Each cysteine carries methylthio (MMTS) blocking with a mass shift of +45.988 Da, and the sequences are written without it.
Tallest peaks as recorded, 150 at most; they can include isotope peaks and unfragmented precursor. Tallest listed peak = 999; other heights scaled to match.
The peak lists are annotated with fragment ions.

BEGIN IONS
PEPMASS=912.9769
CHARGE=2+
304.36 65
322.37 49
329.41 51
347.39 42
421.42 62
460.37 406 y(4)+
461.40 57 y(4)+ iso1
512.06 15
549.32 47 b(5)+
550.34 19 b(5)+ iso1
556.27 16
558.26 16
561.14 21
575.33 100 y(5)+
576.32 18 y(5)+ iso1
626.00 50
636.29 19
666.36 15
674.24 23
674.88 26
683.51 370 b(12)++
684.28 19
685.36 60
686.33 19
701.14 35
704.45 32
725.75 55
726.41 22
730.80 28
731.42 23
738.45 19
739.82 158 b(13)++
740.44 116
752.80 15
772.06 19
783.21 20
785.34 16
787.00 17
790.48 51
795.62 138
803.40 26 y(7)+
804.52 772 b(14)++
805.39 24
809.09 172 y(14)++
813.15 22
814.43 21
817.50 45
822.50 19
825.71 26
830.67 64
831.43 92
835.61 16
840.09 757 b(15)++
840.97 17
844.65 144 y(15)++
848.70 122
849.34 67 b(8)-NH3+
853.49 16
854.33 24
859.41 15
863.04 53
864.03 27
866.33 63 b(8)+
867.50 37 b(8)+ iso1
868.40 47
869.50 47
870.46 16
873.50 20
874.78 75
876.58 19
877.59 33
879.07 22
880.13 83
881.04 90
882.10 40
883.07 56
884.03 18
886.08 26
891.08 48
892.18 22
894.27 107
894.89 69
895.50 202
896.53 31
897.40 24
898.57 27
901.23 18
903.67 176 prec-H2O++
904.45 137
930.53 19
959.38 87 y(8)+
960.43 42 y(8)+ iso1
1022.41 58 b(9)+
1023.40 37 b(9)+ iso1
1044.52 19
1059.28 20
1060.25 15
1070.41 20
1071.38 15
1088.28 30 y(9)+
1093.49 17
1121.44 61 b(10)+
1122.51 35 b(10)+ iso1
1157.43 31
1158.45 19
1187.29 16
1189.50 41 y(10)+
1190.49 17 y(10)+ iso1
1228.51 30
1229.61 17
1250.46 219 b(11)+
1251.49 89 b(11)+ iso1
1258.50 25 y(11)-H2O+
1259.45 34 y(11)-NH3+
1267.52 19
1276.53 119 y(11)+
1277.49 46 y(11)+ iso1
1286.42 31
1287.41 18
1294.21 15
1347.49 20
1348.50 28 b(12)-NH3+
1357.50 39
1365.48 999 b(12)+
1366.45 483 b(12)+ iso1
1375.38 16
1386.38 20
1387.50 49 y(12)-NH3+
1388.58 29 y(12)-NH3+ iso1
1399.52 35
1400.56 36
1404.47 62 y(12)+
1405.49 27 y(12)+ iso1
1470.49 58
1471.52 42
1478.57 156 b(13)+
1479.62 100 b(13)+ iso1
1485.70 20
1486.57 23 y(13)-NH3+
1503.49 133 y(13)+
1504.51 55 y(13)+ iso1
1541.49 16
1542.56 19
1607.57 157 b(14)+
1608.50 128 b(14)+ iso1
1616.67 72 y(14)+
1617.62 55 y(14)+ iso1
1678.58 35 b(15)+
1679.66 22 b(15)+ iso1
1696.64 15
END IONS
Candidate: HAIVQSTERVEDIEAK (0.99)
Modified residues: none; Formula: C77H129N23O28; Error: +0.8 ppm; Matched intensity: 65%; Bond coverage: 15 of 15; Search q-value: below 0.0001; Protein match: NADH dehydrogenase [ubiquinone] 1 alpha subcomplex subunit 5 (BEMITA_LOCUS3061, A0A9P0EXS6); Position in protein: 58-73; Species: Bemisia tabaci; Neutral mass: 1823.939 Da

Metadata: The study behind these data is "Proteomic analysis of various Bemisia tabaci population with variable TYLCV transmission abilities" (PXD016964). Sample source (organism): Bemisia tabaci. Recorded for this sample: material: whole adult insects; medium: cotton seedlings. The digesting enzyme was trypsin. Instrument | LTQ Orbitrap Velos. The fragment scans are low resolution (about ±0.5 m/z).